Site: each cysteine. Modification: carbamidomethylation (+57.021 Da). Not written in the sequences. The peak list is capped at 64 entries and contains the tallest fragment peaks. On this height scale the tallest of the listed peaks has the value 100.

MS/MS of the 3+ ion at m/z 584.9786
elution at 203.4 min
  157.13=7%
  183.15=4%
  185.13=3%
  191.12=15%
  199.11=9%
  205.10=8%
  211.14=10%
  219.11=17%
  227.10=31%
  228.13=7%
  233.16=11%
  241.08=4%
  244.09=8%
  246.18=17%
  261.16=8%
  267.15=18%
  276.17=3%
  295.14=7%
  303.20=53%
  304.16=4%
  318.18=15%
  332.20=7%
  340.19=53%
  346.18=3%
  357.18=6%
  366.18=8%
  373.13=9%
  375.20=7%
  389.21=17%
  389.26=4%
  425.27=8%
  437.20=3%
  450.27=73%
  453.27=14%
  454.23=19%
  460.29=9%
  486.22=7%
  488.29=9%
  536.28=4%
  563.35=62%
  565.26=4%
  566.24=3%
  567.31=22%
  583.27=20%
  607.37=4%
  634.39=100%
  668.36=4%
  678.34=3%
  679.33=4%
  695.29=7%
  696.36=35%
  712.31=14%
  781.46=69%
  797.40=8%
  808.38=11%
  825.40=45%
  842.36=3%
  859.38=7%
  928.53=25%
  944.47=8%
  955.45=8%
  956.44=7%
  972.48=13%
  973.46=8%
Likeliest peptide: LPELNEEFFALFGVK
Est. probability: 0.98
Modified residues: none; Chemical formula: C85H125N17O23; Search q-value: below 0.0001; Protein: Trigger factor (tig, Q9I2U2); Position in protein: 245-259; Measured neutral mass: 1751.914 Da; Residues whose order the peaks leave open: L1-P2, V14-K15
Matched peaks:
  157.13=7% (int. AL-CO)
  183.15=4% (a2)
  185.13=3% (int. AL)
  191.12=15% (int. FA-CO)
  199.11=9% (int. PE-CO)
  205.10=8% (int. FG)
  211.14=10% (b2)
  219.11=17% (int. FA)
  227.10=31% (int. PE)
  228.13=7% (int. LN)
  233.16=11% (int. LF-CO)
  241.08=4% (?)
  244.09=8% (int. NE)
  246.18=17% (y2)
  261.16=8% (int. LF)
  267.15=18% (int. FF-CO)
  276.17=3% (?)
  295.14=7% (int. FF)
  303.20=53% (y3)
  304.16=4% (int. FGV)
  318.18=15% (int. LFG)
  332.20=7% (int. FAL)
  340.19=53% (b3)
  346.18=3% (?)
  357.18=6% (int. ELN)
  366.18=8% (int. FFA)
  373.13=9% (int. NEE)
  375.20=7% (?)
  389.21=17% (?)
  389.26=4% (?)
  425.27=8% (a4)
  437.20=3% (?)
  450.27=73% (y4)
  453.27=14% (b4)
  454.23=19% (int. PELN)
  460.29=9% (?)
  486.22=7% (int. ELNE)
  488.29=9% (?)
  536.28=4% (?)
  563.35=62% (y5)
  565.26=4% (?)
  566.24=3% (?)
  567.31=22% (b5)
  583.27=20% (int. PELNE)
  607.37=4% (?)
  634.39=100% (y6)
  668.36=4% (a6)
  678.34=3% (b6-H2O)
  679.33=4% (b6-NH3)
  695.29=7% (?)
  696.36=35% (b6)
  712.31=14% (int. PELNEE)
  781.46=69% (y7)
  797.40=8% (a7)
  808.38=11% (b7-NH3)
  825.40=45% (b7)
  842.36=3% (?)
  859.38=7% (?)
  928.53=25% (y8)
  944.47=8% (?)
  955.45=8% (?)
  956.44=7% (?)
  972.48=13% (?)
  973.46=8% (?)

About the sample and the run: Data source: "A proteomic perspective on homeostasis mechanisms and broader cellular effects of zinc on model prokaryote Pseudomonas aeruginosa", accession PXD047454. The sample under study is from Pseudomonas aeruginosa PAO1. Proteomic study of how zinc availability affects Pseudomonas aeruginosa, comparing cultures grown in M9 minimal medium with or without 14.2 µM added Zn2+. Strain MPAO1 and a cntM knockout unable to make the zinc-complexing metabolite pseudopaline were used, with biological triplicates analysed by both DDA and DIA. Sample conditions: material: cells; medium: M9 minimal medium; time: 16 h (mid-log phase). Protease: trypsin. The data come from Q Exactive.